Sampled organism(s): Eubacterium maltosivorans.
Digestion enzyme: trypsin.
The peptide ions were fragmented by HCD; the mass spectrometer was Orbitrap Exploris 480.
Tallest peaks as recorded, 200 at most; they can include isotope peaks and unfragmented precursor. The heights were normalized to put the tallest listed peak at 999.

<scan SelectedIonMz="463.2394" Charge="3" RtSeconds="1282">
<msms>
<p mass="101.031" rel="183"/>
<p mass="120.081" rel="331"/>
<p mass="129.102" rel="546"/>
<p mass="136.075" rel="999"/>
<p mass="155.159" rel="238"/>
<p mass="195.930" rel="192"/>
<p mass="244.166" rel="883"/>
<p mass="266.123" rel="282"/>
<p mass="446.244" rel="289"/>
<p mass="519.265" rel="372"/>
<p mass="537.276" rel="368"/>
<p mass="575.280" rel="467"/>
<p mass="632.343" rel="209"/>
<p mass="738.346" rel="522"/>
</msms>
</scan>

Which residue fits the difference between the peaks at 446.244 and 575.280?
A difference of 129.036 is observed; it matches glutamate (E), residue mass 129.043.

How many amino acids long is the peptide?
A total of 13 residues.

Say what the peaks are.
y2: 244.166
y4: 446.244
y5: 575.280
y6: 738.346
b3: 266.123
b6: 537.276
y1-H2O: 129.102
b6-H2O: 519.265
b7-H2O: 632.343
immonium Y: 136.075

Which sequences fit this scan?
AGHAVTIYEAMPK [0.99]

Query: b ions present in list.
b3 and b6.

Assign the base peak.
The ion immonium Y accounts for m/z 136.075: the immonium ion of tyrosine.

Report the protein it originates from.
4Fe-4S dicluster domain-containing protein (CPZ25_006590, A0A4P9C6H4), residues 214 to 226.

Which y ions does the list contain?
y2, y4, y5 and y6.